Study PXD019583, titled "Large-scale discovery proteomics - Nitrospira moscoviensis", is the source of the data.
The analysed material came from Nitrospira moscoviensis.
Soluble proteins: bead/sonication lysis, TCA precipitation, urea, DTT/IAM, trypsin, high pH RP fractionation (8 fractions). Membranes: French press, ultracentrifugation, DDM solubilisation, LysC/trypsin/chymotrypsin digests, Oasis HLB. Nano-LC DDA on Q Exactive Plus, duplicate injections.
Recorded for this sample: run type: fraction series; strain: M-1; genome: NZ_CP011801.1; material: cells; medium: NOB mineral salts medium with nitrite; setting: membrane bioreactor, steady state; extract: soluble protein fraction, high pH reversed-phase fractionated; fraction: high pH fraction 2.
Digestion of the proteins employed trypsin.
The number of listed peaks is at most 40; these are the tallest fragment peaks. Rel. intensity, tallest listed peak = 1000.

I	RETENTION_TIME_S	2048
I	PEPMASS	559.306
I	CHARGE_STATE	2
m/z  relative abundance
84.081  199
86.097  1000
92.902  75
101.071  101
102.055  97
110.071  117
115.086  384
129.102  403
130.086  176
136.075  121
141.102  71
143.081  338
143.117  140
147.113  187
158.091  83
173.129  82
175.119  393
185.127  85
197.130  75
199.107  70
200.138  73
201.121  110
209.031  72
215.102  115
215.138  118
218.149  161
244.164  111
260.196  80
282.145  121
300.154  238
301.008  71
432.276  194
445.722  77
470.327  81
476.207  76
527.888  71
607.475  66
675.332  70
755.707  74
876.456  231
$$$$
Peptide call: AAVDETVTLAK
Certainty: very high
From protein: 16S rRNA (cytosine(967)-C(5))-methyltransferase (rsmB, A0A0K2G746) | Neutral mass: 1116.597 Da | Order not fixed by the main ion series: D4-V7, T8-L9
Annotation:
- y(1), 147.113
- y(2), 218.149
- y(4), 432.276
- y(8), 876.456
- b(2), 143.081
- y(1)-H2O, 129.102
- y(1)-NH3, 130.086
- y(2)-H2O, 200.138
- y(2)-NH3, 201.121
- a(2), 115.086
- int. LA, 185.127
- int. VD, 215.102
- int. TL, 215.138
- imm. K-NH3, 84.081
- imm. L/I, 86.097
- imm. E, 102.055